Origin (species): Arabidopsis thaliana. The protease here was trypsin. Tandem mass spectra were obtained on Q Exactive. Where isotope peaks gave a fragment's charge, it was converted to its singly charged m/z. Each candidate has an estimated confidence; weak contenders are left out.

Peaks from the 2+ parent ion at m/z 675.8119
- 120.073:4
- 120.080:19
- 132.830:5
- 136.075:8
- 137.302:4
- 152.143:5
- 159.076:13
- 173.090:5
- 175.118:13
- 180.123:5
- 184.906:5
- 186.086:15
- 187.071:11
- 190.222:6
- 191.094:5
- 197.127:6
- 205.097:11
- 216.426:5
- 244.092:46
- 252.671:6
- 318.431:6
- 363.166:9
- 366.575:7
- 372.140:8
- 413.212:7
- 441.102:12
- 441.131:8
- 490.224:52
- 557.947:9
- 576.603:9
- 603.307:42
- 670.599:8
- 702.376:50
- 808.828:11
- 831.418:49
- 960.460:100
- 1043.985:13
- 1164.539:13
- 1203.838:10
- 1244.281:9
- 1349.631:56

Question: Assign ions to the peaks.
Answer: 120.080 -> F immonium, 159.076 -> a2, 175.118 -> y1, 187.071 -> b2, 205.097 -> internal-GF, 244.092 -> b3, 490.224 -> y4, 603.307 -> y5, 702.376 -> y6, 831.418 -> y7, 960.460 -> y8, 1164.539 -> y10

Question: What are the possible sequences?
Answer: DAGFEEVIAEDR [0.99]

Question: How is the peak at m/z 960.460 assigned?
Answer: That's y8 at m/z 960.460, in other words the last 8 residues (EEVIAEDR), charge 1+.

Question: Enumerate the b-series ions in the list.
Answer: b2 and b3.

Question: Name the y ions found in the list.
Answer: y1, y4, y5, y6, y7, y8 and y10.

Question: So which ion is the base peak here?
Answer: Identity of m/z 960.460: y8 - the last 8 residues (EEVIAEDR), charge 1+.